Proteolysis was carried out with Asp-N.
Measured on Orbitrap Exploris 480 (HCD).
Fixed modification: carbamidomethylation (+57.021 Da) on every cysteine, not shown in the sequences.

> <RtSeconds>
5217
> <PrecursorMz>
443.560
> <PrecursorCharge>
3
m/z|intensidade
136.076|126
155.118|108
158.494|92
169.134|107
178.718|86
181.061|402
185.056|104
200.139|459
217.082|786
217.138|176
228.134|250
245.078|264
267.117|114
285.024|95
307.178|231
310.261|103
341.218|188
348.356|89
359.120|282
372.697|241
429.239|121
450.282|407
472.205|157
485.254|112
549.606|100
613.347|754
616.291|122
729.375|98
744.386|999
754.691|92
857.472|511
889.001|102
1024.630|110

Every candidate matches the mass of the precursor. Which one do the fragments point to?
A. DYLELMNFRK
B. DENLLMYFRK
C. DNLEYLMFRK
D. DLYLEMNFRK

B: DENLLMYFRK. Compare the matched b and y ions: 1 for A, 10 for B, 4 for C and 1 for D.

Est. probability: 99%
Labelled peaks:
136.08: immonium Y
200.14: int NL-CO
217.08: a2
228.13: int NL
245.08: b2
307.18: y4++
341.22: int NLL
359.12: b3
372.70: y5++
429.24: y6++
450.28: y3
472.21: b4
613.35: y4
744.39: y5
857.47: y6